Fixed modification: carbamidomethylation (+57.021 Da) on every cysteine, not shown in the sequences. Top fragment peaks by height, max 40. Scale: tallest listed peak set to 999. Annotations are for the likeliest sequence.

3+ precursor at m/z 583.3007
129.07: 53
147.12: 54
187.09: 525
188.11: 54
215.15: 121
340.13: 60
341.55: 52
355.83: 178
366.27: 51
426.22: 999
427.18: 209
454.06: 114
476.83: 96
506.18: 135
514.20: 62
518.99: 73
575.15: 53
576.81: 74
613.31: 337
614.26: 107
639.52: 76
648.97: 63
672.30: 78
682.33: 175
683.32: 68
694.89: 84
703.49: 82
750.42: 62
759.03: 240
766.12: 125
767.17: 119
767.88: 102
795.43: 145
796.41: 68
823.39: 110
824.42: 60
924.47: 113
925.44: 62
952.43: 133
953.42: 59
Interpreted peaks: y(4) 426.22, y(6) 672.30, y(9)++ 518.99, y(10)++ 575.15, y(11)++ 639.52, y(12)++ 703.49, y(13)++ 767.88, b(2) 215.15, b(13)++ 759.03, a(2) 187.09, y(4) isotope 427.18
Suggested sequence: TLQQQINHIMDPPGR (prob. 99%)
Mods: none | Chemical formula: C74H122N24O23S | Monoisotopic mass: 1746.8835 Da | Precursor error: -1.9 ppm | Intensity explained: 47% | Bond coverage: 8 of 14 | Taxon: Mus musculus | Order taken from the database: T1-L2, N7-I9, M10-D11, G14-R15

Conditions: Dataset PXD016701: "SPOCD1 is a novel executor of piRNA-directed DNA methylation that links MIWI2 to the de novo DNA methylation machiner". The sample was sourced from Mus musculus. Proteins were subjected to digestion with trypsin. Fragment spectra were generated by HCD and measured on Orbitrap Fusion Lumos. Fragments were measured at unit resolution, so match them within 0.5 m/z.